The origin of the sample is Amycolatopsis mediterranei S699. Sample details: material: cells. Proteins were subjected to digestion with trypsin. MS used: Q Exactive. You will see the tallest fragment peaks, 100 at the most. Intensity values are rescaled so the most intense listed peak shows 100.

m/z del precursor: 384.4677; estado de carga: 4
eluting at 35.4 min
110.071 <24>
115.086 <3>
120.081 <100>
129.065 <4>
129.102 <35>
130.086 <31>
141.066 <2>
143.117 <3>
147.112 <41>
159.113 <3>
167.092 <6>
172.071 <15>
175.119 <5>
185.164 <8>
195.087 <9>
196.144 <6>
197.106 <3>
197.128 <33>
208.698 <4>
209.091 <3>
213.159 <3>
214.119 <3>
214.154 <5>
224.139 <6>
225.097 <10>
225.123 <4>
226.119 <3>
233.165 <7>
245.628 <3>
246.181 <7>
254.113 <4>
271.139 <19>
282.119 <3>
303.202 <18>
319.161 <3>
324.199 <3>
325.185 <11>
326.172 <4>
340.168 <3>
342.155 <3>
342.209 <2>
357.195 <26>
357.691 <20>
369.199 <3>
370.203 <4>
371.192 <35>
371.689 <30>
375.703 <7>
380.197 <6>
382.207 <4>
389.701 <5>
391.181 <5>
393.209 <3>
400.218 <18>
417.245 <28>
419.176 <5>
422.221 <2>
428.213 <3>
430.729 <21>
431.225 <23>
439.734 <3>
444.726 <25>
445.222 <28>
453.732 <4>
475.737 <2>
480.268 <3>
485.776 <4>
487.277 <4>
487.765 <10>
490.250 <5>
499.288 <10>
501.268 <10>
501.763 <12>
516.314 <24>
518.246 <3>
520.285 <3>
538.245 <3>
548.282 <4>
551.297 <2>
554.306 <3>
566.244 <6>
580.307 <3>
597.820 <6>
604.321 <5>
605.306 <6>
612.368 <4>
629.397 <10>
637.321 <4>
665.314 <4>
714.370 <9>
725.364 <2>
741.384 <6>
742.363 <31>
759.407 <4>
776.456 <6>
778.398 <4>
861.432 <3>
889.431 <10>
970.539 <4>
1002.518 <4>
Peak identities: 147.112 -> y1, 246.181 -> y2, 303.202 -> y3, 417.245 -> y4, 516.314 -> y5, 629.397 -> y6, 970.539 -> y9, 485.776 -> y9++, 554.306 -> y10++, 597.820 -> y11++, 380.197 -> b7++, 453.732 -> b8++, 129.102 -> y1-H2O, 130.086 -> y1-NH3, 400.218 -> y4-NH3, 499.288 -> y5-NH3, 612.368 -> y6-NH3, 224.139 -> b2-H2O, 225.123 -> b2-NH3, 548.282 -> b5-NH3, 604.321 -> b6-H2O, 605.306 -> b6-NH3, 741.384 -> b7-H2O, 742.363 -> b7-NH3, 371.192 -> b7-H2O++, 889.431 -> b8-NH3, 444.726 -> b8-H2O++, 445.222 -> b8-NH3++, 1002.518 -> b9-NH3, 501.268 -> b9-H2O++, 501.763 -> b9-NH3++, 551.297 -> b10-NH3++, 214.154 -> a2, 167.092 -> int. HG-CO, 172.071 -> int. NG, 185.164 -> int. LV-CO, 195.087 -> int. HG, 213.159 -> int. LV, 214.119 -> int. VN, 225.097 -> int. SH, 271.139 -> int. VNG, 282.119 -> int. SHG, 342.155 -> int. GHF, 419.176 -> int. SHGH, 110.071 -> imm H, 120.081 -> imm F
Assignment: QLVSHGHFLVNGVK
ID confidence: 99%
Modifications: none; Theoretical neutral mass: 1533.8416 Da; Precursor error: +0.1 ppm; Share of listed intensity explained: 65%; Backbone bonds with an ion: 10 of 13; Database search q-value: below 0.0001; Source protein: Small ribosomal subunit protein uS4 (rpsD, A0A9R0NRC1); Residues: 111-124; Organism: Amycolatopsis mediterranei